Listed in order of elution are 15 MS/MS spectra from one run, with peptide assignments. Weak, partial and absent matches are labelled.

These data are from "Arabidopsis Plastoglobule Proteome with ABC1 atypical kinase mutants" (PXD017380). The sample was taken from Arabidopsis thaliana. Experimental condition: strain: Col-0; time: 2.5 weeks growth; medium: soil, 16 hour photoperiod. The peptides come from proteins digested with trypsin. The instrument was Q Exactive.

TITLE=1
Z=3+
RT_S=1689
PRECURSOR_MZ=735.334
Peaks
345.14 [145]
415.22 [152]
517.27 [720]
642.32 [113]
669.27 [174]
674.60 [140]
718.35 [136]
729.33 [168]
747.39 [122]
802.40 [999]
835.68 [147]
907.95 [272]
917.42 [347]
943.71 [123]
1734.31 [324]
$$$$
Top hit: VSIDPSSENETQDPSTPGESK
Certainty: about even
Precursor neutral mass: 2202.980 Da
Fragment ions:
345.14	int. NET
415.22	b4
517.27	y5
729.33	prec-H2O+++
802.40	y8
917.42	y9

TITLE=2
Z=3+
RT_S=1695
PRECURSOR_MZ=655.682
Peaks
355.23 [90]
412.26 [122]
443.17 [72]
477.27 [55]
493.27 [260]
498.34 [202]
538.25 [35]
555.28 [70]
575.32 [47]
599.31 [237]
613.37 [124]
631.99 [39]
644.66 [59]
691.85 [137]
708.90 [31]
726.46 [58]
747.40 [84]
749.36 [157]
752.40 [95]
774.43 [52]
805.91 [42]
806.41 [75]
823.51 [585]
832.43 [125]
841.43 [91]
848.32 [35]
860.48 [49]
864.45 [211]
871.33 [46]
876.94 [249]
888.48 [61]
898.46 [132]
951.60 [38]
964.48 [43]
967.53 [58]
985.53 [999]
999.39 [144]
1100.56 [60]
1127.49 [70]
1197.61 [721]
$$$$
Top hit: LVAAIDGQPDPGGPTVKDSK
Certainty: almost certain
Precursor neutral mass: 1964.024 Da
Fragment ions:
355.23	b4
477.27	y4
493.27	y10++
599.31	y12++
691.85	y14++
749.36	y15++
774.43	y7
805.91	y16++
806.41	y16++ isotope
841.43	y17++
876.94	y18++
888.48	y9
967.53	y10-H2O
985.53	y10
1100.56	y11
1197.61	y12

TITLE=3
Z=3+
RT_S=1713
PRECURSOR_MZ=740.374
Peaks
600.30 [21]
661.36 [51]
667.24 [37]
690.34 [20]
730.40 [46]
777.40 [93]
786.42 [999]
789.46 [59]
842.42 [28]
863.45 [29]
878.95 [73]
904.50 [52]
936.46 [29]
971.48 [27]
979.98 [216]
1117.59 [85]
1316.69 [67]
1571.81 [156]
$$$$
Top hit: FLSDGQPGTAQNVDKNTSLAR
Certainty: highly likely
Precursor neutral mass: 2218.100 Da
Fragment ions:
661.36	y6
777.40	y15-H2O++
786.42	y15++
789.46	y7
878.95	y17++
904.50	y8
936.46	y18++
971.48	y19-NH3++
979.98	y19++
1117.59	y10
1316.69	y12
1571.81	y15

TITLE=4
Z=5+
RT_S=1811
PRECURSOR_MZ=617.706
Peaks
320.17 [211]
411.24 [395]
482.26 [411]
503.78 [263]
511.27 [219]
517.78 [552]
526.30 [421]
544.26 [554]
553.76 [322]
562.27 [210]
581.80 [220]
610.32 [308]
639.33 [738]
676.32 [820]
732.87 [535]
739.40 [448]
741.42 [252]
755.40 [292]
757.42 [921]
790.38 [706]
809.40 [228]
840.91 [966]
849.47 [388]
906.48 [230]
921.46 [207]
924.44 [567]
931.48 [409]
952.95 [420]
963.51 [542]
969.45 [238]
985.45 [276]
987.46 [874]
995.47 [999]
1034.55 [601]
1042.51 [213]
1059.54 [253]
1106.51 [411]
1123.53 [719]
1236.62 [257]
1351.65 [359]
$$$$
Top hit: IM[+15.9949]IHQPLGGAQGGQTDIDIQANEM[+15.9949]LHHK
Certainty: almost certain
Precursor neutral mass: 3083.494 Da
Fragment ions:
320.17	b5++
482.26	b9++
511.27	b4
517.78	b10++
553.76	y9-NH3++
562.27	y9++
581.80	b11++
610.32	b12++
639.33	b5
676.32	y11++
732.87	y12++
790.38	y13++
840.91	y14++
849.47	b7
906.48	b8
924.44	y7
931.48	y8-CH4SO
952.95	y17-H2O++
963.51	b9
995.47	y8
1034.55	b10
1059.54	y9-CH4SO
1106.51	y9-NH3
1123.53	y9
1236.62	y10
1351.65	y11

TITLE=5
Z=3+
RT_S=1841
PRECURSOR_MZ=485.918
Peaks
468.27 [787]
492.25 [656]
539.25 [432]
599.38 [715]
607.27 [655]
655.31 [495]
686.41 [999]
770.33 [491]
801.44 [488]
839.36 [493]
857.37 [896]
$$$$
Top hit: YKEAYDSIEIPK
Certainty: highly likely
Precursor neutral mass: 1454.732 Da
Fragment ions:
492.25	b4
599.38	y5
655.31	b5
686.41	y6
770.33	b6
801.44	y7
839.36	b7-H2O
857.37	b7

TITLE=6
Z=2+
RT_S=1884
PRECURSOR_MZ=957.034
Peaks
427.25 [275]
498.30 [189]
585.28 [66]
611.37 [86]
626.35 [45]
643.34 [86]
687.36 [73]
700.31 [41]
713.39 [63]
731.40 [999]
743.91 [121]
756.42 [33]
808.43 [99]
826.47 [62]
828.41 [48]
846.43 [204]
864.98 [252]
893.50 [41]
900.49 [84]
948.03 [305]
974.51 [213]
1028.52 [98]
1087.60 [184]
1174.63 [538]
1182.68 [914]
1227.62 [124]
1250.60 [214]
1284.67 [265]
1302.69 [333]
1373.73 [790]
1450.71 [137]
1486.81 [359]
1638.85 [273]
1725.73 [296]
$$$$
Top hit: IALELAQSLKDPTEEKK
Certainty: almost certain
Precursor neutral mass: 1912.053 Da
Fragment ions:
427.25	b4
611.37	b6
643.34	y11-NH3++
687.36	y12++
713.39	y6-H2O
731.40	y6
743.91	y13++
808.43	y14++
826.47	b8
828.41	y7-H2O
846.43	y7
864.98	y15++
900.49	y16++
948.03	prec-H2O++
974.51	y8
1087.60	y9
1174.63	y10
1182.68	b11
1284.67	y11-H2O
1302.69	y11
1373.73	y12
1486.81	y13
1638.85	b15

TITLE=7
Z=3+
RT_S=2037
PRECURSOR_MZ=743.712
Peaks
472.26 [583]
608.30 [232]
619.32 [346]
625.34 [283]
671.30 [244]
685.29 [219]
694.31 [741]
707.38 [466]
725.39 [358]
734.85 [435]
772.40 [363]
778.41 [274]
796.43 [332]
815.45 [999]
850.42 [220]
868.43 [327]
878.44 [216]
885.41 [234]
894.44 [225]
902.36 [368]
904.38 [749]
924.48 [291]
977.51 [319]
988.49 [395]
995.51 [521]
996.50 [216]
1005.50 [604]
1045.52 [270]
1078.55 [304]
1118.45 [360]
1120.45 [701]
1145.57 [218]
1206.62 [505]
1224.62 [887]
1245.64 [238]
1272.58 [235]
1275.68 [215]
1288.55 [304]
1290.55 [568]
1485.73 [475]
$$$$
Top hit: EVKPAAEAQATQPGATIANFTN
Certainty: about even
Precursor neutral mass: 2228.114 Da
Fragment ions:
707.38	b7-H2O
725.39	b7
778.41	b8-H2O
796.43	b8
924.48	b9
977.51	b10-H2O
988.49	y10-NH3
995.51	b10
1005.50	y10
1078.55	b11-H2O
1206.62	b12-H2O
1224.62	b12

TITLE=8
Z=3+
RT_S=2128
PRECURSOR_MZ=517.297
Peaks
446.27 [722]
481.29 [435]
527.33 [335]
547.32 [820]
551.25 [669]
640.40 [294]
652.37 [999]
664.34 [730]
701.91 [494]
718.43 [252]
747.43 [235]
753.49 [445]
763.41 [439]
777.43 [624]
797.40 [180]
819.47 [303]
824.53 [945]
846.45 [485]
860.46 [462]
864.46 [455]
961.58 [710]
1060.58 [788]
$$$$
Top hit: FVNDLHALISPVPK
Certainty: almost certain
Precursor neutral mass: 1548.869 Da
Fragment ions:
481.29	y9++
527.33	y5
640.40	y6
652.37	y12++
701.91	y13++
753.49	y7
797.40	b7
824.53	y8
961.58	y9

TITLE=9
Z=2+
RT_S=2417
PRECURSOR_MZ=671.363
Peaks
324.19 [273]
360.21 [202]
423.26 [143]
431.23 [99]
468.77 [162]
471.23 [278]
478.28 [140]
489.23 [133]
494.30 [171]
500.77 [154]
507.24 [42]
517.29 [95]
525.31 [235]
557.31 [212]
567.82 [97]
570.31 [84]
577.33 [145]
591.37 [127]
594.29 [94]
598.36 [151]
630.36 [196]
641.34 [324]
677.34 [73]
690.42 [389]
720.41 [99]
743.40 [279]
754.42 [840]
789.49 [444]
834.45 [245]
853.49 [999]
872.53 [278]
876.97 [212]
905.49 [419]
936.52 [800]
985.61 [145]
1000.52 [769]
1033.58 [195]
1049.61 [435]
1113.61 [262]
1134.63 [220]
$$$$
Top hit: EVIM[+15.9949]VLM[+15.9949]AYIK
Certainty: almost certain
Precursor neutral mass: 1340.711 Da
Fragment ions:
324.19	b3-H2O
423.26	y3
468.77	y8-CH4SO++
471.23	b4-H2O
489.23	b4
494.30	y4
500.77	y8++
525.31	y9-CH4SO++
557.31	y9++
570.31	b5-H2O
577.33	y5-CH4SO
641.34	y5
690.42	y6-CH4SO
754.42	y6
789.49	y7-CH4SO
853.49	y7
936.52	y8-CH4SO
1000.52	y8
1049.61	y9-CH4SO
1113.61	y9

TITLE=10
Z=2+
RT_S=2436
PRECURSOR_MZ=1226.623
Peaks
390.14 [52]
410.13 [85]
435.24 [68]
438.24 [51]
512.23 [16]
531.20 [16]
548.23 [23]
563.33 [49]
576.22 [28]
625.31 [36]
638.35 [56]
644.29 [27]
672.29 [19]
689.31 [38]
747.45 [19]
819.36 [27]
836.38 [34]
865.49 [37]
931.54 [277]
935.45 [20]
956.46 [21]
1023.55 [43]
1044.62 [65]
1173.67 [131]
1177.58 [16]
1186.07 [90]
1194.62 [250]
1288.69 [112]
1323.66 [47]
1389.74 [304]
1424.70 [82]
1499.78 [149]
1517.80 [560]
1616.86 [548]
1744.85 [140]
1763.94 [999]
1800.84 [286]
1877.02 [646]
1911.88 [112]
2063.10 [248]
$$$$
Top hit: GM[+15.9949]NAWLFVQTDEIPSAIKPYR
Certainty: almost certain
Precursor neutral mass: 2451.231 Da
Fragment ions:
435.24	y3
512.23	b5-CH4SO
548.23	a5
563.33	y4
576.22	b5
625.31	b6-CH4SO
672.29	b6-NH3
689.31	b6
747.45	y6
819.36	b7-NH3
836.38	b7
931.54	y8
935.45	b8
1023.55	y17-NH3++
1044.62	y9
1173.67	y10
1288.69	y11
1389.74	y12
1499.78	y13-H2O
1517.80	y13
1616.86	y14
1763.94	y15
1877.02	y16
2063.10	y17
Probable co-eluting peptide: DFM[+15.9949]IQGGDFTEGNGTGGISIYGAK [z=2] - y4 438.24, y6 638.35, y9 865.49, y13 1194.62, y14 1323.66, y15 1424.70, y19 1800.84

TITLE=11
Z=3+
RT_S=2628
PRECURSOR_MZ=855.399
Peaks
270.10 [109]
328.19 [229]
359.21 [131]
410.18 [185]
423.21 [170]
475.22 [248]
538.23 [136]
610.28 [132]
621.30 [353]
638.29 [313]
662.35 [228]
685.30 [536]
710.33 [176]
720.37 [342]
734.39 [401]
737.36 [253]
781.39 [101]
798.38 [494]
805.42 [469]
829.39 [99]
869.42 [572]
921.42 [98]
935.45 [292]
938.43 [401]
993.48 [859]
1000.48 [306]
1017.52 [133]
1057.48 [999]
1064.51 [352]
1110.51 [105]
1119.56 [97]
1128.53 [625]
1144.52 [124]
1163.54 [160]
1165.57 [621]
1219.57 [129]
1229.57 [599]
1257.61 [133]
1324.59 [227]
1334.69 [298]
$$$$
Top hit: DIVM[+15.9949]YVNSPGGSVTAGMAIFDTM[+15.9949]R
Certainty: highly likely
Precursor neutral mass: 2563.175 Da
Fragment ions:
475.22	b4
538.23	y4
621.30	y5-CH4SO
638.29	b5
685.30	y5
734.39	y6-CH4SO
737.36	b6
798.38	y6
805.42	y7-CH4SO
869.42	y7
938.43	b8
993.48	y9-CH4SO
1057.48	y9
1110.51	y10-H2O
1128.53	y10
1165.57	y11-CH4SO
1229.57	y11

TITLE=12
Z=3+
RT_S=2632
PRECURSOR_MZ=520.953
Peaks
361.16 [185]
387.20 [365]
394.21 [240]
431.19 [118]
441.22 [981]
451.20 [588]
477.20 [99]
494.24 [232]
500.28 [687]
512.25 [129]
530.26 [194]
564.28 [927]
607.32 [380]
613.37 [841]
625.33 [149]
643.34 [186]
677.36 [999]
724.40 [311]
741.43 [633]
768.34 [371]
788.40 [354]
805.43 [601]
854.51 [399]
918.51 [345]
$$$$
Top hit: GSTGQVLLQLLEM[+15.9949]R
Certainty: almost certain
Precursor neutral mass: 1559.837 Da
Fragment ions:
387.20	y3-CH4SO
394.21	y6-H2O++
431.19	b5
451.20	y3
500.28	y4-CH4SO
512.25	b6-H2O
530.26	b6
564.28	y4
613.37	y5-CH4SO
625.33	b7-H2O
643.34	b7
677.36	y5
741.43	y6-CH4SO
788.40	y6-NH3
805.43	y6
854.51	y7-CH4SO
918.51	y7

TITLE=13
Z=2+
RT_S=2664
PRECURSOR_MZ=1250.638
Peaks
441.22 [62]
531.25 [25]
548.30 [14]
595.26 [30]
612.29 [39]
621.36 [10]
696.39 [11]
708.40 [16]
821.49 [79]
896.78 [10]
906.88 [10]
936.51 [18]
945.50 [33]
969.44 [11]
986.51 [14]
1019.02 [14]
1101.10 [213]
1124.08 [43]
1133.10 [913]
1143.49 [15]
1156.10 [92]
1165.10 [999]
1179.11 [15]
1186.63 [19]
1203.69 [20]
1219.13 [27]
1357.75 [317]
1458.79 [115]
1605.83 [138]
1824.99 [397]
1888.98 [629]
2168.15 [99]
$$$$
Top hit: GNPPVM[+15.9949]PSVM[+15.9949]TPGGPLDLSSVLFR
Certainty: highly likely
Precursor neutral mass: 2499.261 Da
Fragment ions:
441.22	int. PPVM[+15.9949]
595.26	b6-NH3
612.29	b6
621.36	y5
708.40	y6
821.49	y7
936.51	y8
1133.10	y22-CH4SO++
1156.10	y22-H2O++
1165.10	y22++
1186.63	y11-NH3
1203.69	y11
1357.75	y13
1458.79	y14
1605.83	y15
1824.99	y18-CH4SO
1888.98	y18
2168.15	y21-CH4SO

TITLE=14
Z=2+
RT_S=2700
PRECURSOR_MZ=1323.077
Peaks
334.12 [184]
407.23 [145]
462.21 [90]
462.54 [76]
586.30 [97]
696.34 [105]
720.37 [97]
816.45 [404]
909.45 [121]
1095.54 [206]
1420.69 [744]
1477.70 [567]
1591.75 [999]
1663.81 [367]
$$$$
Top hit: WM[+15.9949]FDEEEANGPDIWNTTWYPK
Certainty: highly likely
Precursor neutral mass: 2644.139 Da
Fragment ions:
407.23	y3
909.45	y7
1095.54	y8
1420.69	y11
1477.70	y12
1591.75	y13

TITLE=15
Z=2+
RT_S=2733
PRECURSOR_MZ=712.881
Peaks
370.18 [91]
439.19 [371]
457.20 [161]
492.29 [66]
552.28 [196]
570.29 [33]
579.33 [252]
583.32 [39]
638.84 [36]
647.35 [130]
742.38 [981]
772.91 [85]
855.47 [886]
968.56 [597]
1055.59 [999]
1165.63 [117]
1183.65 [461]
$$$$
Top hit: [+42.0106]-AQQSLIYSFVAR
Certainty: almost certain
Precursor neutral mass: 1423.747 Da
Fragment ions:
457.20	b4
492.29	y4
552.28	b5-H2O
570.29	b5
579.33	y5
583.32	y10-H2O++
647.35	y11-H2O++
742.38	y6
855.47	y7
968.56	y8
1055.59	y9
1165.63	y10-H2O
1183.65	y10